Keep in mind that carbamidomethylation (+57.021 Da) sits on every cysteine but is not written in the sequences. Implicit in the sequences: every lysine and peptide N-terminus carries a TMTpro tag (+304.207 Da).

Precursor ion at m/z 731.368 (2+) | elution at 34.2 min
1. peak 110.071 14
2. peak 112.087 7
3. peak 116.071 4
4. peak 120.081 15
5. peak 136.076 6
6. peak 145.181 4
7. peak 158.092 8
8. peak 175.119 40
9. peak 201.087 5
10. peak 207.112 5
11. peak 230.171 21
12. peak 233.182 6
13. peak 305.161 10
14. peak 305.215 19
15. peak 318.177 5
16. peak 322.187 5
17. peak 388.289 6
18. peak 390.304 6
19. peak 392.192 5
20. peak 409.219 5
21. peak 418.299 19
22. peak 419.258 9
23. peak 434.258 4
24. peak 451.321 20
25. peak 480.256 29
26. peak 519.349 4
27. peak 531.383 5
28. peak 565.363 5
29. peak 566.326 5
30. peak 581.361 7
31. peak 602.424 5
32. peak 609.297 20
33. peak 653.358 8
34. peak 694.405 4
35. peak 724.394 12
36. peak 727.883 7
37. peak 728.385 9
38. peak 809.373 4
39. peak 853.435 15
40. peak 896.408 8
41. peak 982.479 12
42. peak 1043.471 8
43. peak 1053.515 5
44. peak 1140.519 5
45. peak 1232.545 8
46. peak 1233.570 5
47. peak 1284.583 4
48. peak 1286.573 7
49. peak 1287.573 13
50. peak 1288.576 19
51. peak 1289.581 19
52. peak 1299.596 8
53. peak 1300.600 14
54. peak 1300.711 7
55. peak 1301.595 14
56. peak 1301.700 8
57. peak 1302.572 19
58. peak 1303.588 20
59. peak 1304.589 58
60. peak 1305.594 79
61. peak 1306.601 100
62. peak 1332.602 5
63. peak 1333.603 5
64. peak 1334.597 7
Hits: {"NFSAEEASFR": "99%"}
Modifications: only the fixed ones
Molecular formula: C58[13C]7H97N15[15N]2O21
Explained intensity: 29%
Protein's organism: Homo sapiens
Precursor neutral mass: 1460.721 Da
Stretches of unproven order: none
Peak identities: 175.12 is y1, 480.26 is y4, 609.30 is y5, 305.22 is whole tag, 853.44 is b5, 120.08 is imm. F, 982.48 is b6, 724.39 is b4, 305.16 is y2-NH3, 419.26 is b1, 896.41 is y8, 653.36 is b3, 158.09 is y1-NH3, 1043.47 is y9, 112.09 is imm. R-NH3, 1053.52 is b7, 409.22 is y3, 322.19 is y2, 392.19 is y3-NH3, 566.33 is b2, 809.37 is y7

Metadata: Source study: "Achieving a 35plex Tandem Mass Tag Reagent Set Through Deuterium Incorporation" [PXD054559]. In terms of species, the sample is from Homo sapiens. Recorded for this sample: material: cells. The proteins were cleaved with trypsin. Dissociation method: HCD.